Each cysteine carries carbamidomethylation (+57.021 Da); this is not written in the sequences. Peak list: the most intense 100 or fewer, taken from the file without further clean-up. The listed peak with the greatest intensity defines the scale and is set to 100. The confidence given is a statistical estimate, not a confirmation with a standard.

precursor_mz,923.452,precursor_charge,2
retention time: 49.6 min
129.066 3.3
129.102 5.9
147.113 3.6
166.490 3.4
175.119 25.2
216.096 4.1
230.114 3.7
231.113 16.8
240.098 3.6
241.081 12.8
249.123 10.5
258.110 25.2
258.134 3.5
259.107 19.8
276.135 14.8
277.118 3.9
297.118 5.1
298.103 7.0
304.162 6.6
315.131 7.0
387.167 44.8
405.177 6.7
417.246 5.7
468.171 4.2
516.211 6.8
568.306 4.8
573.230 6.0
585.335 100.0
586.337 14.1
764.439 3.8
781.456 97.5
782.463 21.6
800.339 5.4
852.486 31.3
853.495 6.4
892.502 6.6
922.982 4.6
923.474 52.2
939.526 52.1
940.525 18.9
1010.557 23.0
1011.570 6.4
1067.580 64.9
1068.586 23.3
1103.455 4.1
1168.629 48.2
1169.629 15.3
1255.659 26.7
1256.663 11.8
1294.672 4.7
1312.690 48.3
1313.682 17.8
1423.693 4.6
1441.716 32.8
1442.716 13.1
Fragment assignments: y(5) = 585.335 | y(7) = 781.456 | y(11) = 1067.580 | y(9) = 939.526 | y(14) = 1312.690 | y(12) = 1168.629 | b(3)-H2O = 387.167 | y(15) = 1441.716 | y(8) = 852.486 | y(13) = 1255.659 | int(QE) = 258.110 | y(1) = 175.119 | y(11) isotope = 1068.586 | y(10) = 1010.557 | y(7) isotope = 782.463 | b(2)-H2O = 259.107 | y(9) isotope = 940.525 | y(14) isotope = 1313.682 | y(12) isotope = 1169.629 | int(FQ) = 276.135 | y(5) isotope = 586.337 | y(15) isotope = 1442.716 | y(13) isotope = 1256.663 | a(2) = 249.123 | int(QEG) = 315.131 | b(4)-H2O = 516.211 | b(3) = 405.177 | y(2) = 304.162 | y(8) isotope = 853.495 | b(5)-H2O = 573.230 | y(3) = 417.246 | int(QEG-H2O) = 297.118 | y(5)-NH3 = 568.306 | y(14)-H2O = 1294.672 | int(GAS) = 216.096 | b(2) = 277.118 | int(TGA) = 230.114 | int(QE-H2O) = 240.098 | int(GA) = 129.066
Rank 1: EFQEGSTGASAPVPALER, 99%
Modified residues: none; Elemental formula: C79H124N22O29; Calculated monoisotopic mass: 1844.8905 Da; Share of listed intensity explained: 86%; Protein: Lipoprotein (MXAN_2792, Q1D8L4); Position in protein: 208-225; Species: Myxococcus xanthus; Neutral mass: 1844.889 Da

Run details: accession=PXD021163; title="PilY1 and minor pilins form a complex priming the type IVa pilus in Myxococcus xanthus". Material from Myxococcus xanthus DK 1622 was analysed. Sample details: strain: DK1622 derivative. Protein digestion was performed with trypsin. Spectra from Q Exactive.